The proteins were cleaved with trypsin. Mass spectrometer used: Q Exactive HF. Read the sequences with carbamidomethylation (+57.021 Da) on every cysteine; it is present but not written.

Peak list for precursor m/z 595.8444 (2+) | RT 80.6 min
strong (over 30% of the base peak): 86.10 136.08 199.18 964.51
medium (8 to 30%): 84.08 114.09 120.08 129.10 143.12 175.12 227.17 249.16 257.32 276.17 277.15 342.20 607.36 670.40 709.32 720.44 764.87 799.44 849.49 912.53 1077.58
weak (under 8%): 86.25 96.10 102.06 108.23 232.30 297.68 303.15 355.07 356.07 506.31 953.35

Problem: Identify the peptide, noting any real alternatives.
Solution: LLDELTLFAR (confidence 0.99)

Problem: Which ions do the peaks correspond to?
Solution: 175.12 y1; 506.31 y4; 607.36 y5; 720.44 y6; 849.49 y7; 964.51 y8; 1077.58 y9; 227.17 b2; 342.20 b3; 199.18 a2; 86.10 immonium L/I; 102.06 immonium E; 120.08 immonium F

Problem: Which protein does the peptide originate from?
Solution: ER membrane protein complex subunit 2 (ASPBRDRAFT_162869, A0A1L9U4P4), residues 273 to 282.

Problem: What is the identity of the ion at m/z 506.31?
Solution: m/z 506.31 = y4; the last 4 residues (LFAR), charge 1+.